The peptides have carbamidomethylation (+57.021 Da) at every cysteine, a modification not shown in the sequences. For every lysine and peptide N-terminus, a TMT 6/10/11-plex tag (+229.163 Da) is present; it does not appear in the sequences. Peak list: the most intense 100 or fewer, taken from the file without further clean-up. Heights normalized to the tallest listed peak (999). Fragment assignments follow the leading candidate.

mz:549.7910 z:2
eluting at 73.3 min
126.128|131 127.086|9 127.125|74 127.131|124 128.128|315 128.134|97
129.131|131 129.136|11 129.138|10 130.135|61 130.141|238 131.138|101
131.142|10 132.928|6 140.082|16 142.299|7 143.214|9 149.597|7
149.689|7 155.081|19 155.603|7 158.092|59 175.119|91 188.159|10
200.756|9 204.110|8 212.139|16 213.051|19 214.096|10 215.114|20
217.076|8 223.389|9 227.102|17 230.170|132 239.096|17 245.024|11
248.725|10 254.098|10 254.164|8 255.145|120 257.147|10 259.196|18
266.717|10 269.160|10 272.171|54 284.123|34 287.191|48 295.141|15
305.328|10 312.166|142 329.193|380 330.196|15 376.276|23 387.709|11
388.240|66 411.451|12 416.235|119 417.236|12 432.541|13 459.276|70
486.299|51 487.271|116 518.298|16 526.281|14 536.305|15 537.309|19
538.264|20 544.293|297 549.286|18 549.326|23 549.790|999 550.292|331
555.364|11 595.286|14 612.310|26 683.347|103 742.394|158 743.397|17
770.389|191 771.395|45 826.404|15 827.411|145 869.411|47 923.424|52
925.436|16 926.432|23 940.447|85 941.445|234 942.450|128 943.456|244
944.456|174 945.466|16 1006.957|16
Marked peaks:
y1 175.119
y2 272.171
y3 329.193
y6 612.310
y7 683.347
b1 287.191
b2 416.235
b3 487.271
b4 544.293
b6 770.389
b7 827.411
y1-NH3 158.092
y2-NH3 255.145
y3-NH3 312.166
y5-NH3 538.264
y6-NH3 595.286
b4-H2O 526.281
a1 259.196
a2 388.240
a3 459.276
a6 742.394
parent²⁺ 549.790
int(GP-CO) 127.086
int(GP) 155.081
int(PQ(+0.98)) 227.102
int(GPQ(+0.98)) 284.123
whole tag 230.170
reporter ion 126.128
reporter ion 127.125
reporter ion 127.131
reporter ion 128.128
reporter ion 128.134
reporter ion 129.131
reporter ion 129.136
reporter ion 129.138
reporter ion 130.135
reporter ion 130.141
reporter ion 131.138
reporter ion 131.142
y3 isotope 330.196
b2 isotope 417.236
parent²⁺ isotope 550.292
a6 isotope 743.397
b6 isotope 771.395
Peptide matches:
  GEAGPQ(+0.98)GPR | firm
Monoisotopic mass: 1097.5668 Da
Error: +0.6 ppm
Matched intensity: 77%
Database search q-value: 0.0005
Order not fixed by the main ion series: P5-Q6

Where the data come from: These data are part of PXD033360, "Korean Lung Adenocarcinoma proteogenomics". Sample organism: Homo sapiens. Sample details: material: lung tissue; clinical group: never-smoker lung adenocarcinoma without EGFR or ALK alteration; extract: tryptic peptides, high-pH reversed-phase fraction, global proteome; fraction: 24. Digestion protease: trypsin. Instrument: Q Exactive, HCD.